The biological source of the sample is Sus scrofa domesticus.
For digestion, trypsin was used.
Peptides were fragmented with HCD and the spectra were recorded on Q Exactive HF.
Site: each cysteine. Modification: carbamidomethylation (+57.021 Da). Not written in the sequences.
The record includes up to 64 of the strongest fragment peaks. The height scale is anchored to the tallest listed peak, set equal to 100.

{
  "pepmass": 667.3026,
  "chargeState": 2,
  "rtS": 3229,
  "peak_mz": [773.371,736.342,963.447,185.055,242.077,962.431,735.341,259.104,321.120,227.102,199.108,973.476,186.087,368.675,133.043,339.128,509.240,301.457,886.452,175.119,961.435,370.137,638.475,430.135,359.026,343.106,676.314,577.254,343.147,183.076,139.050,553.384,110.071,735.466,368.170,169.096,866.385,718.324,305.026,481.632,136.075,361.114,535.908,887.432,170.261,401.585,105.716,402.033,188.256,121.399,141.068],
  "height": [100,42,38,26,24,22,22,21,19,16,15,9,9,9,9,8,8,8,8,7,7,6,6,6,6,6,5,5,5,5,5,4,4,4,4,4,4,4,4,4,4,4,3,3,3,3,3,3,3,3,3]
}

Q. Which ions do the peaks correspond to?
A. 175.119 -> y(1); 577.254 -> y(5); 676.314 -> y(6); 773.371 -> y(7); 886.452 -> y(8); 973.476 -> y(9); 361.114 -> b(3); 183.076 -> b(2)-H2O; 343.106 -> b(3)-H2O; 430.135 -> b(4)-H2O; 133.043 -> immonium C(cam)

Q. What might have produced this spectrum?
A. EACSIPVCGQGR
Probability: 99%